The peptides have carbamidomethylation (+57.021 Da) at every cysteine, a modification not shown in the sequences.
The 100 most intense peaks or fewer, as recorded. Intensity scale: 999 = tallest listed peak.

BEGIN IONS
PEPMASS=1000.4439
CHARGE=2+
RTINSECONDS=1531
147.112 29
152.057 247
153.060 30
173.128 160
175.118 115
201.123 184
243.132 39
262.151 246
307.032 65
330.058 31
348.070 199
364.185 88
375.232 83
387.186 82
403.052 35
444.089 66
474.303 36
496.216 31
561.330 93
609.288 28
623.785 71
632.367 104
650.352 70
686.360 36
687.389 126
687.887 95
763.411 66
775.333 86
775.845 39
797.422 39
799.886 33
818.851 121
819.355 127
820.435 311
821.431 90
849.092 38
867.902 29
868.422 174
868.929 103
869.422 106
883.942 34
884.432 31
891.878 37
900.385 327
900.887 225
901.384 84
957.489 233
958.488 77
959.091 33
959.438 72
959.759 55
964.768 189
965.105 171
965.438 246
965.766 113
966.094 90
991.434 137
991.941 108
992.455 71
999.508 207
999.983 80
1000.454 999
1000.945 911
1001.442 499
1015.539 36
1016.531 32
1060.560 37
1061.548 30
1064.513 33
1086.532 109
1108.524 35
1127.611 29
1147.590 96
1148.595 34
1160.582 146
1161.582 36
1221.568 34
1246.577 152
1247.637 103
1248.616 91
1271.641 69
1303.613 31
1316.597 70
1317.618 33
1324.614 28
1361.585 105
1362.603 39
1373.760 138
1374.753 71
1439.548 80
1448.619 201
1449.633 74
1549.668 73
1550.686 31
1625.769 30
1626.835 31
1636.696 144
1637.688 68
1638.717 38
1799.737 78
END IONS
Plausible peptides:
  SIYSTSDCEHGMASVISR - firm, 99%
Mods: only the fixed ones
Precursor error: -2.1 ppm
Bond coverage: 16 of 17
Taxon: Homo sapiens
Observed mass: 1998.873 Da
Residues whose order the peaks leave open: S1-I2
Peak assignments:
a2	173.128
y1	175.118
b2	201.123
y2	262.151
b3	364.185
y3	375.232
y4	474.303
y5	561.330
y11++	623.785
y6	632.367
y7	763.411
y14++	775.333
y15++	818.851
y15++ isotope	819.355
y8	820.435
y8 isotope	821.431
y16-NH3++	891.878
y16++	900.385
y16++ isotope	900.887
y16++ 2nd isotope	901.384
y9	957.489
y9 isotope	958.488
p-H2O++	991.434
p-H2O++ isotope	991.941
y10	1086.532
y11	1246.577
y12	1361.585
b13	1439.548
y13	1448.619
y13 isotope	1449.633
y14	1549.668
y15	1636.696
y15 isotope	1637.688
y16	1799.737

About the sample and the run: Sample origin: Homo sapiens. The sample: run type: fraction series; strain: Hep3B; material: cells; health: hepatocellular carcinoma; method: Q Exactive, data-dependent LC-MS/MS; fraction: fraction 3. Fragmentation technique: HCD.